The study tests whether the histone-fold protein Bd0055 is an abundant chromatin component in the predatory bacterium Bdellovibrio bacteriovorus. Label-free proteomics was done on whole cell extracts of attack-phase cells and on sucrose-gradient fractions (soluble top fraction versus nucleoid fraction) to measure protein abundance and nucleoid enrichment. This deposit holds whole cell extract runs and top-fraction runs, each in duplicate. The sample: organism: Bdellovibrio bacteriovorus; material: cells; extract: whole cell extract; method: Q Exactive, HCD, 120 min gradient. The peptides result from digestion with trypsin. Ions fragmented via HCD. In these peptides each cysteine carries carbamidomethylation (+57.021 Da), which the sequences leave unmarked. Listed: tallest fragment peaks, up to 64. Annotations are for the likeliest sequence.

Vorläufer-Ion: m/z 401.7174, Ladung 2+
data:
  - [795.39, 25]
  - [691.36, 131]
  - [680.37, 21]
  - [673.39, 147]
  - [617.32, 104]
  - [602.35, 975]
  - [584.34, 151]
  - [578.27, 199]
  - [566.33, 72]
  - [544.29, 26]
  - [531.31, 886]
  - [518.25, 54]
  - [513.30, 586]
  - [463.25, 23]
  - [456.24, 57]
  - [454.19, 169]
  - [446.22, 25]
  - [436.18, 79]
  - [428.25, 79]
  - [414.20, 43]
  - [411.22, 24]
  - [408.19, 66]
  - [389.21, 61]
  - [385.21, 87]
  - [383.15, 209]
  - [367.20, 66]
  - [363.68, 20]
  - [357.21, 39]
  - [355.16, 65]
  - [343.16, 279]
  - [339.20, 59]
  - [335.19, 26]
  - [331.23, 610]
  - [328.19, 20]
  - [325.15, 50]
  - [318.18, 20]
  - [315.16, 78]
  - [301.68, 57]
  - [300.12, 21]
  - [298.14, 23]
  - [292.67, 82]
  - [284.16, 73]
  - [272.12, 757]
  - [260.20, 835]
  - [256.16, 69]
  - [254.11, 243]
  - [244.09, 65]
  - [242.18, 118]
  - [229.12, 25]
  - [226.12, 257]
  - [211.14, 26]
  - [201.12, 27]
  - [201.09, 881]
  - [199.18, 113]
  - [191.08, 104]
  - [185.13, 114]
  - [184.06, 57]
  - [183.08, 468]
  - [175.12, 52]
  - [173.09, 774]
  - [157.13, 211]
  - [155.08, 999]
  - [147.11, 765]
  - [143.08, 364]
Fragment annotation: y6 602.35, y5 531.31, b2 201.09, y2 260.20, a2 173.09, y1 147.11, b3 272.12, y3 331.23, y5-H2O 513.30, b2-H2O 183.08, internal AA 143.08, internal AAEA 343.16, b3-H2O 254.11, internal AL-CO 157.13, b4-H2O 383.15, b5-H2O 454.19, y6-H2O 584.34, y7 673.39, y2-H2O 242.18, internal AL 185.13, internal EAAL 385.21, y6-H2O++ 292.67, internal AAL 256.16, y6++ 301.68, y7-H2O++ 328.19
Match: EAAEAALK
Estimated confidence: 0.99
PTMs: none | Monoisotopic mass: 801.4232 Da | Mass error: -3.7 ppm | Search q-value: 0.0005 | Source protein: histidine kinase (B9G79_02145, A0A1Z3N4Q8) | Organism: Bdellovibrio bacteriovorus